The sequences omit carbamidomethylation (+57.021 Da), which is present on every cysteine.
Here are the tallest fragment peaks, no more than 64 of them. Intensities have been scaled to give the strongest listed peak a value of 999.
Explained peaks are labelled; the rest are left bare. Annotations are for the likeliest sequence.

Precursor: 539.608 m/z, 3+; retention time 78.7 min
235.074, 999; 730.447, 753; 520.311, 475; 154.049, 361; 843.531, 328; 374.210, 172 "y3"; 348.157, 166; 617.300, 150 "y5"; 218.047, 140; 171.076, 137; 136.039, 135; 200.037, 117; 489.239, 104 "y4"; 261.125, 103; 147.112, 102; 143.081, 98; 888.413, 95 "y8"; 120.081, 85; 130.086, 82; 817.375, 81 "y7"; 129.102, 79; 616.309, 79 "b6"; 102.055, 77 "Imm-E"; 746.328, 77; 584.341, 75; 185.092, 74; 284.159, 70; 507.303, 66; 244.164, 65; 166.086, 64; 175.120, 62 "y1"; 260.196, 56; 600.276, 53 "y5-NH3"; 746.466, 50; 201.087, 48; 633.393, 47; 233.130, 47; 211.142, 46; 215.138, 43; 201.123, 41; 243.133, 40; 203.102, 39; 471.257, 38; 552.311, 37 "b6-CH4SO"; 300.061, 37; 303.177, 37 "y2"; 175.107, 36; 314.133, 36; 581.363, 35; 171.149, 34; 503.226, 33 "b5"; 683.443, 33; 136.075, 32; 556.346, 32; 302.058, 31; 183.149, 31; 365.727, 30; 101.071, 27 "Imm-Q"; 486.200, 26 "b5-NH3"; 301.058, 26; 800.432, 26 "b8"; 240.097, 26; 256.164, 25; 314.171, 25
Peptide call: GGIQM[+15.9949]LLAAEQDAQR, probable
PTMs: oxidation on M5
Share of listed intensity explained: 16%
Bonds covered: 9 of 14
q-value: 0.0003
Protein match: V-type proton ATPase subunit G (AXG93_1988s1240, A0A176VVJ0)
Location: 5-19
Organism: Marchantia polymorpha
Observed mass: 1615.802 Da
Stretches of unproven order: G1-M5, A9-E10

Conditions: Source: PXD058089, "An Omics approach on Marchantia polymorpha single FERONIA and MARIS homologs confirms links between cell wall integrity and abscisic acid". The sample originates from Marchantia polymorpha. Sample details: run type: fraction series; material: thallus with rhizoids; pooled conditions: Tak-1, Tak-2, Mpfer-1, Mpmri-1; extract: strong cation exchange fractionation; fraction: SCX fraction 6. Digestion protease: trypsin. How were the spectra acquired? On Q Exactive Plus, using HCD.